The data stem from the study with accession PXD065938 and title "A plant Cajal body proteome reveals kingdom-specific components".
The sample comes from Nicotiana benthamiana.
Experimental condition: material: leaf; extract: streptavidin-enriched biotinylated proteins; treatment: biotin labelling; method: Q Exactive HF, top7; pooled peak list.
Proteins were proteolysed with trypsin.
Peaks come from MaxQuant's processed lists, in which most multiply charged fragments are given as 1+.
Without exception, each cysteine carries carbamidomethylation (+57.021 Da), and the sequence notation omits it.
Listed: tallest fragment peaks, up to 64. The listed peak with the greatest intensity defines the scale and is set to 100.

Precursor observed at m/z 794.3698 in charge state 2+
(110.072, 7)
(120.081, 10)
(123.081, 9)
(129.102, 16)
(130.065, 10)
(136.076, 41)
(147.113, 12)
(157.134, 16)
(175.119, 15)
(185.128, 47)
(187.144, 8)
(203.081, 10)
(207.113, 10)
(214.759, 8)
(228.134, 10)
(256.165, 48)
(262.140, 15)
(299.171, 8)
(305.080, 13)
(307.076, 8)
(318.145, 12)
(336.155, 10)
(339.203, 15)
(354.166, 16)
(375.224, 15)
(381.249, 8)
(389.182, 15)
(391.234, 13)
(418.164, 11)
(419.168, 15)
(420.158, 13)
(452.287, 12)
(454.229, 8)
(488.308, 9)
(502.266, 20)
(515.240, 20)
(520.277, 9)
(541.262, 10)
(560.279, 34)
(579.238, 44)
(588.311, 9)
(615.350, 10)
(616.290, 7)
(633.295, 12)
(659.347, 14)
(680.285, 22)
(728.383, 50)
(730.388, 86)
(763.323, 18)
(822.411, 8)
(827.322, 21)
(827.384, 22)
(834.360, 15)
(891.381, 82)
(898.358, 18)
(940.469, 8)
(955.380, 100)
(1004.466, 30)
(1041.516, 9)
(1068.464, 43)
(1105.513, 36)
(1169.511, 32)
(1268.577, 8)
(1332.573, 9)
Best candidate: LAAYTLGAM[Oxidation]TPCM[Oxidation]R
Confidence: 0.99
Mods: oxidation on M9 and oxidation on M13
Monoisotopic mass: 1586.7255 Da
Bonds covered: 10 of 13
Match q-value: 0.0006
Neutral mass: 1586.725 Da
Peak identities:
Y immonium 136.076
a2 157.134
y1 175.119
b2 185.128
b3 256.165
internal-AYT-H2O 318.145
internal-AYT 336.155
b5-H2O 502.266
y4-CH4SO 515.240
b5 520.277
y4 579.238
b6-H2O 615.350
y5-CH4SO 616.290
y5 680.285
y6-CH4SO 763.323
y6 827.322
y7-CH4SO 834.360
y8-CH4SO 891.381
y7 898.358
y8 955.380
y9-CH4SO 1004.466
y9 1068.464
y10-CH4SO 1105.513
y10 1169.511
y11-CH4SO 1268.577
y11 1332.573